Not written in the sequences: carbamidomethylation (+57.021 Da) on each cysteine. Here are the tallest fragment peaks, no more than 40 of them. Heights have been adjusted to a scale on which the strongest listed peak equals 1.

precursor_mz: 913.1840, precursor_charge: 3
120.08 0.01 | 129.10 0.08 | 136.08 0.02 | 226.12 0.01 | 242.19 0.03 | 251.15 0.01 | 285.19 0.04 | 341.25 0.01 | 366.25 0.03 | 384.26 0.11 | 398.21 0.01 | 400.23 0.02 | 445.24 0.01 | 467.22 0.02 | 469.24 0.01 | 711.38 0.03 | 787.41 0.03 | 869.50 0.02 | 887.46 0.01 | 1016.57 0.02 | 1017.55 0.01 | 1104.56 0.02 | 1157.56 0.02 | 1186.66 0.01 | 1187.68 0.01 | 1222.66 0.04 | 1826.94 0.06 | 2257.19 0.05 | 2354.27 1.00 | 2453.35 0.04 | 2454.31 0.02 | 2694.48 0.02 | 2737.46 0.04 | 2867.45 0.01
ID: (+43.01)-LKVPPAINQFTQALDRQTATQLLK, 0.40 or other, 0.60
Explained peaks: y21+ 2354.27, b3+ 384.26, a1+ 129.10, b2+ 285.19, y22+ 2453.35, y2-H2O+ 242.19, b3-H2O+ 366.25, imm F 120.08

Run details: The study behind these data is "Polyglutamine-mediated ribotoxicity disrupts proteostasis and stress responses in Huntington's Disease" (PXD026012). Species in the dataset: Homo sapiens and Mus musculus. The sample: method: HCD, Orbitrap MS/MS peak list (MaxQuant). The protein sample was treated with trypsin for digestion. These are deconvoluted peaks, so an ion of higher charge, the precursor included, can appear at its 1+ m/z.